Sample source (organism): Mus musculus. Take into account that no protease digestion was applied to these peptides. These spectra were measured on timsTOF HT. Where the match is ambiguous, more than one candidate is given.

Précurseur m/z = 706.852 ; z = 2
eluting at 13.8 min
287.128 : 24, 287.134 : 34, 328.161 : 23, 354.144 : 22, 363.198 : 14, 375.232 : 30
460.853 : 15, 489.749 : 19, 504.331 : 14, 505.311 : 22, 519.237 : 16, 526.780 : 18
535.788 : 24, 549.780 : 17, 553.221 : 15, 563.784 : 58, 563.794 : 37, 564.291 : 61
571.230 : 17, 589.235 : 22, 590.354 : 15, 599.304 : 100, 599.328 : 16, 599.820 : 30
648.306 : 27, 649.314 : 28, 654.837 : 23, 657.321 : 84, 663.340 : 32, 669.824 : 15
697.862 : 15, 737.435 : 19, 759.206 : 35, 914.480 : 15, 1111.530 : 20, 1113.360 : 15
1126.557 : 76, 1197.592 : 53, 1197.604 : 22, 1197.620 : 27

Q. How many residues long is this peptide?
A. Number of residues: 14.

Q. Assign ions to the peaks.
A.
| m/z | ion |
|---|---|
| 375.232 | y3 +TRV |
| 737.435 | y6 +SFK |
| 1126.557 | y11 |
| 563.784 | y11^2 |
| 1197.604 | y12 +A |
| 599.304 | y12^2 |
| 663.340 | y13^2 +Q |
| 287.134 | b3 +SQA |
| 589.235 | b7 |
| 648.306 | b13^2 |
| 571.230 | b7-H2O |
| 363.198 | internal-SFK |

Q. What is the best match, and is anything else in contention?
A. SQAGGGMSSFKTRV
Assignment confidence: 0.99

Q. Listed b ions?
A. b3, b7 and b13.

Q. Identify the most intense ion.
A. m/z: 599.304 | Ion: y12^2 | Description: the last 12 residues (AGGGMSSFKTRV), charge 2+

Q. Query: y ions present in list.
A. y3, y6, y11, y12 and y13.